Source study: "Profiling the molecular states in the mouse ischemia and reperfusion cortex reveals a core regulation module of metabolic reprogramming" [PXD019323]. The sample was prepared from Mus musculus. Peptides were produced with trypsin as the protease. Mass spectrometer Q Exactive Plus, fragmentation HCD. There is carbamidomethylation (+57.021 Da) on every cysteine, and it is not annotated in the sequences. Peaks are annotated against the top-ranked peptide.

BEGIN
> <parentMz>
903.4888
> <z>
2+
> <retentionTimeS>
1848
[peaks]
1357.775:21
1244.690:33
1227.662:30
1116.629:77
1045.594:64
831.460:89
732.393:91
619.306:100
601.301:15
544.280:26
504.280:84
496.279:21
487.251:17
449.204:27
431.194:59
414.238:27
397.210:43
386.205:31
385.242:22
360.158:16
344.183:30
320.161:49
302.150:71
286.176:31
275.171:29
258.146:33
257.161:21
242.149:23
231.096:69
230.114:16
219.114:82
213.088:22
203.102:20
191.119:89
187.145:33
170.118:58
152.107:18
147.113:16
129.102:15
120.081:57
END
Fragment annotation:
mz,ion
147.113,y(1) +K
275.171,y(2) +Q
504.280,y(4) +TQ
619.306,y(5) +D
732.393,y(6) +I
831.460,y(7) +V
1045.594,y(8) +K(hib)
1116.629,y(9) +A
1244.690,y(10) +Q
1357.775,y(11) +L
219.114,b(2) +AF
320.161,b(3) +T
449.204,b(4) +E
129.102,y(1)-H2O
257.161,y(2)-H2O
258.146,y(2)-NH3
386.205,y(3)-NH3
487.251,y(4)-NH3
601.301,y(5)-H2O
1227.662,y(10)-NH3
302.150,b(3)-H2O
431.194,b(4)-H2O
544.280,b(5)-H2O
191.119,a(2)
203.102,int(TE-CO)
213.088,int(TE-H2O)
230.114,int(TQ)
231.096,int(TE)
242.149,int(LQ)
286.176,int(AK(hib))
344.183,int(TEL)
414.238,int(QAK(hib))
120.081,immonium F
Match: AFTELQAK(hib)VIDTQQK
Chance of being right: 90%
Other possibilities: nothing close
Modified residues: hydroxyisobutyrylation on K8
Share of listed intensity explained: 87%
Bonds covered: 12 of 14
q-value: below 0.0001
Source protein: Prefoldin subunit 1 (Pfdn1, Q9CWM4)
Residues: 12-26
Measured neutral mass: 1804.963 Da
Order not fixed by the main ion series: A1-F2, T12-Q13